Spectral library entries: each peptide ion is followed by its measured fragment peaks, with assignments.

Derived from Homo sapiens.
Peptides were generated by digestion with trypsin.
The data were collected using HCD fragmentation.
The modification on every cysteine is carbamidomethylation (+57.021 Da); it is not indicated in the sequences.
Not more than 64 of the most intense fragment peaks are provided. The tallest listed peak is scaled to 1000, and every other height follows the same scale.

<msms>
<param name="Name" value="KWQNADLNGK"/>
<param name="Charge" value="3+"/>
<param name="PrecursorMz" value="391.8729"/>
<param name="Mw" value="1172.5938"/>
<MZ>129.1029 130.0658 130.0867 141.0660 147.1134 149.0240 159.0923 167.0345 170.0605 186.1243 187.0725 195.1138 201.1242 204.1351 212.1403 216.1349 226.0831 229.1189 243.1093 248.1222 256.1297 256.6351 270.1610 270.6321 275.1274 279.1449 283.1408 283.6407 292.1545 296.1727 298.1560 301.1514 309.1577 315.1465 315.1826 318.1783 319.1870 326.1851 329.1946 349.1155 388.6925 396.2260 412.1501 414.2370 425.2303 426.2154 431.2627 443.2419 495.2375 511.2526 512.2616 523.2328 528.2812 529.2664 540.2590 546.2905 557.2849 611.2959 617.3272 628.3181 653.2922 709.2953 726.3232 743.3505</MZ>
<relInt>303 127 69 41 124 1000 84 181 55 84 44 60 133 477 79 43 77 46 36 38 89 57 36 47 82 54 142 306 143 74 116 328 90 67 131 633 64 55 35 35 39 47 41 114 75 70 554 308 84 65 66 84 106 115 524 789 307 45 80 50 61 51 247 71</relInt>
<annotation>"y1-H2O" "" "y1-NH3" "" "y1" "" "immonium W" "" "" "y2-H2O" "internal-AD" "" "internal-DL-CO" "y2" "" "y4++" "" "internal-DL" "internal-QN" "" "" "" "" "b4-NH3++" "" "b4++" "" "" "" "" "b2-NH3" "y3-NH3" "" "internal-WQ" "b2" "y3" "" "" "" "" "" "" "" "y4-NH3" "b3-H2O" "b3-NH3" "y4" "b3" "" "" "" "" "y5-H2O" "y5-NH3" "b4-NH3" "y5" "b4" "b5-NH3" "y6" "b5" "" "" "b6-NH3" "b6"</annotation>
</msms>
Confidence: near certain, 99%

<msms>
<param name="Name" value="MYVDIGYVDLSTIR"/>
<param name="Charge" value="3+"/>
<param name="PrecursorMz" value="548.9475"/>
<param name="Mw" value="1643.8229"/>
<MZ>136.0756 175.1188 187.1075 193.0970 201.1232 215.1024 221.0919 222.0943 229.1178 235.1438 263.1391 267.1157 271.1761 284.1600 286.1391 288.2025 295.1105 320.1603 328.1871 334.1764 352.1322 372.2242 378.1655 389.2508 394.1786 399.1863 413.1509 417.1797 421.2069 435.1880 440.2602 449.2027 451.2004 458.2700 459.2600 476.2820 503.2493 509.2057 523.2237 552.2454 566.2262 571.3552 580.2426 586.2822 589.3661 594.2977 614.2645 622.2877 627.2470 628.2605 634.2891 651.3144 661.2938 679.3108 686.3822 704.3926 729.2872 743.3067 785.4488 803.4606 814.3846 842.3754 966.5331 1023.5457</MZ>
<relInt>598 149 32 50 177 114 47 56 65 74 42 229 46 23 57 55 155 24 23 36 61 21 118 170 39 29 24 39 23 30 26 44 22 32 32 700 24 134 21 24 40 32 70 24 498 25 22 31 45 21 27 32 21 143 81 1000 26 38 35 218 22 73 27 56</relInt>
<annotation>"immonium Y" "y1" "internal-VD-CO" "internal-GY-CO" "internal-LS" "internal-VD" "internal-GY" "" "internal-DI" "internal-YV-CO" "internal-YV" "a2" "y2-NH3" "" "internal-DIG" "y2" "b2" "internal-GYV" "internal-VDI" "internal-IGY" "" "y3-NH3" "internal-YVD" "y3" "b3" "" "" "" "" "internal-GYVD" "" "internal-DIGY" "" "y4-H2O" "y4-NH3" "y4" "" "b4" "" "" "" "y5-H2O" "" "" "y5" "a5" "" "b5" "" "" "" "a6" "b6-H2O" "b6" "y6-H2O" "y6" "" "" "y7-H2O" "y7" "a7" "b7" "y8" "y9"</annotation>
</msms>
Confidence: near certain, 99%